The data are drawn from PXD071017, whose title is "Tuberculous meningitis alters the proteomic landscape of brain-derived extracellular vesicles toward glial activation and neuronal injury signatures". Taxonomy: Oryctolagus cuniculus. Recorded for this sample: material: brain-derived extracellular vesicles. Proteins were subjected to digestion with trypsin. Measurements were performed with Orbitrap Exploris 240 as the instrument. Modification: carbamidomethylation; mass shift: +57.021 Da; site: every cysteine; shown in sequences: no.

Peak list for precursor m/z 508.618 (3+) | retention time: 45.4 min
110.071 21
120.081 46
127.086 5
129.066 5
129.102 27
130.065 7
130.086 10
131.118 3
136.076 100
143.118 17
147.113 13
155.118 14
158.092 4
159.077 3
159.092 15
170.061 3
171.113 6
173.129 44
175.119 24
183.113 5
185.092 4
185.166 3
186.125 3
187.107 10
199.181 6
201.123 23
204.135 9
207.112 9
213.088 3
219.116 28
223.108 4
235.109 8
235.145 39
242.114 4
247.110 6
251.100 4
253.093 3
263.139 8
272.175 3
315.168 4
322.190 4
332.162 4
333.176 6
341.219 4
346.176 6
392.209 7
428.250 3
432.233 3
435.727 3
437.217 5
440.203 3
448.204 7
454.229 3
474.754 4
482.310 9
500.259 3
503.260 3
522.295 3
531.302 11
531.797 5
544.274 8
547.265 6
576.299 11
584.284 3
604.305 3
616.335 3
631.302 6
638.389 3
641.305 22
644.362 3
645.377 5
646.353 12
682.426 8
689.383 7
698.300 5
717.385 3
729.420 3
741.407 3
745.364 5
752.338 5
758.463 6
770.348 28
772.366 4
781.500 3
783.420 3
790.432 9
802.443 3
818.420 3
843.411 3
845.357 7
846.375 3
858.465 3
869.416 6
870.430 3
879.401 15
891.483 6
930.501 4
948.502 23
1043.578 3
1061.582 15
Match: VYSILGTTLKDEGK
Posterior probability: 99%
Also possible: none found
Theoretical neutral mass: 1522.8243 Da; Matched intensity: 37%; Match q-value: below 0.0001; Protein match: WD repeat-containing protein 1 (WDR1, G1SHS7); Location: 455-468; Protein's organism: Oryctolagus cuniculus; Order not fixed by the main ion series: V1-Y2, S3-I4
Peak labels:
129.10 → y1-H2O
130.09 → y1-NH3
136.08 → imm Y
147.11 → y1
186.13 → y2-H2O
187.11 → y2-NH3
204.14 → y2
235.15 → a2
263.14 → b2
315.17 → y3-H2O
332.16 → b3-H2O
333.18 → y3
448.20 → y4
474.75 → y9(2+)
522.30 → y10-H2O(2+)
531.30 → y10(2+)
576.30 → y5
689.38 → y6
790.43 → y7
891.48 → y8
930.50 → y9-H2O
948.50 → y9
1043.58 → y10-H2O
1061.58 → y10